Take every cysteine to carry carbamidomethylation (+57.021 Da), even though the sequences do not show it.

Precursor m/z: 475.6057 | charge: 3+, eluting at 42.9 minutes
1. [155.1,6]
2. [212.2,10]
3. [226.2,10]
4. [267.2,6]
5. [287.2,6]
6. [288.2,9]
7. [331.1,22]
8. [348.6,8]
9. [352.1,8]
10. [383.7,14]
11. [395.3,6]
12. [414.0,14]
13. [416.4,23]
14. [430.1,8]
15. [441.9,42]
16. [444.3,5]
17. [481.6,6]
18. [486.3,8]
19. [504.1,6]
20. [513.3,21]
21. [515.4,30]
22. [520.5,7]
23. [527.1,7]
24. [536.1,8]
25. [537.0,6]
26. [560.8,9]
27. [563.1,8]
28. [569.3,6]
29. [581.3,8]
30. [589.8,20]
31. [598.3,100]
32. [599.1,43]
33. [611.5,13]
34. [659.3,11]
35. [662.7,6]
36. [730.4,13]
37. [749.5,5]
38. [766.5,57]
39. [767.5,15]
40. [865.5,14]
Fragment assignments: y2 288.2 | y3 416.4 | y4 515.4 | y6^2 348.6 | y7 766.5 | y7^2 383.7 | y8 865.5 | y9^2 513.3 | y11^2 598.3 | y12^2 662.7 | y12^3 441.9 | b3 287.2 | b6 659.3 | b7 730.4 | b11^2 569.3 | y7-NH3 749.5 | b2-H2O 212.2 | y7 iso1 767.5
Rank 1: TKGLCVAT(-18.01)PVQLR
Confidence: 85%
PTMs: dehydration on T8
Theoretical neutral mass: 1423.7970 Da
Error: -1.2 ppm
Explained intensity: 62%
Bond coverage: 10 of 12
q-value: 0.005
Order not fixed by the main ion series: T8-P9, L12-R13

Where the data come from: Sample from Homo sapiens. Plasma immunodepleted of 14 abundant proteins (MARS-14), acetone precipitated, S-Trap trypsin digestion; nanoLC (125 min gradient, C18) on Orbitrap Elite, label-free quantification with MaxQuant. Conditions of this sample: material: blood plasma, immunodepleted of 14 abundant proteins. Proteolysis: trypsin. Run on LTQ Orbitrap Elite, fragmented with CID. Fragment m/z values are accurate only to about 0.5.